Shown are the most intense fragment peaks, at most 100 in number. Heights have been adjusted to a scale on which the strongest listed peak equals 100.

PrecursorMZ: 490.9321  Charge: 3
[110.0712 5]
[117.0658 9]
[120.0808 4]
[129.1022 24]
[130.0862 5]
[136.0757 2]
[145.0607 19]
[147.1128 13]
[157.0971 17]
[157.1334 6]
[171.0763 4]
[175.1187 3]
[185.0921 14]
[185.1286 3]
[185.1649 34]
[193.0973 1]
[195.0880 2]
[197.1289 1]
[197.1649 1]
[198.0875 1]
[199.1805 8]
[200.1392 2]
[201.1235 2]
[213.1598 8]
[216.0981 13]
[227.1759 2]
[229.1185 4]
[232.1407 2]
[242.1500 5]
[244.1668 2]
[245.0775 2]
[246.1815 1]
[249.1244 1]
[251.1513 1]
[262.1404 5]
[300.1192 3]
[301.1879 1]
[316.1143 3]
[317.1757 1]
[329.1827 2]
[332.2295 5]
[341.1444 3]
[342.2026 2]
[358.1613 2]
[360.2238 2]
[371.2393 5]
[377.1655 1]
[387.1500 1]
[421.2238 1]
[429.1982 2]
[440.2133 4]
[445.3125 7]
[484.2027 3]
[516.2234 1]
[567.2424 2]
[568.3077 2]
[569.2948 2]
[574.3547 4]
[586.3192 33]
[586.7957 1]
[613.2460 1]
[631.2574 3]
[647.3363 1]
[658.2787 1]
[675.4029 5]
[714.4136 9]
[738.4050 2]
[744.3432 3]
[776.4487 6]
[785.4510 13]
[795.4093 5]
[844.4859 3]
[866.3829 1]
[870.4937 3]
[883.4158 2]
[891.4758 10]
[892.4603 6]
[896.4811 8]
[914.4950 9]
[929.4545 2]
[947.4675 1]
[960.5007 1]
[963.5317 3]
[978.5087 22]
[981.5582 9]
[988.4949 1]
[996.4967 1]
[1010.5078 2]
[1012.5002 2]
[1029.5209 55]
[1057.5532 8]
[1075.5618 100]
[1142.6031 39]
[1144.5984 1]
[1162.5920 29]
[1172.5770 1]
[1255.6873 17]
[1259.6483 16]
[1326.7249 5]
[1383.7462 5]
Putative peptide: SGALIDEAKPENVK
Posterior probability: 0.99
Elemental formula: C63H107N17O23 | Calculated monoisotopic mass: 1469.7726 Da | Matched intensity: 42% | Bond coverage: 12 of 13 | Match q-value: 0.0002 | Stretches of unproven order: P10-E11
Fragment annotation: {"117.0658": "a2", "129.1022": "y1-H2O", "130.0862": "y1-NH3", "145.0607": "b2", "147.1128": "y1", "198.0875": "b3-H2O", "216.0981": "b3", "242.1500": "internal-GAL", "246.1815": "y2", "301.1879": "a4", "316.1143": "internal-DEA", "329.1827": "b4", "341.1444": "internal-PEN", "342.2026": "internal-LID", "358.1613": "internal-IDE", "360.2238": "y3", "429.1982": "internal-IDEA", "440.2133": "internal-PENV", "568.3077": "y5-H2O", "569.2948": "y5-NH3", "586.3192": "y5", "714.4136": "y6", "785.4510": "y7", "896.4811": "y8-H2O", "914.4950": "y8", "1012.5002": "y9-NH3", "1029.5209": "y9", "1142.6031": "y10", "1255.6873": "y11", "1326.7249": "y12", "1383.7462": "y13"}

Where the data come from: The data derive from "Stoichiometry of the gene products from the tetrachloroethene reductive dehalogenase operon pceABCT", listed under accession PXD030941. Proteolytic enzyme: trypsin. Spectra were acquired on Orbitrap Exploris 480.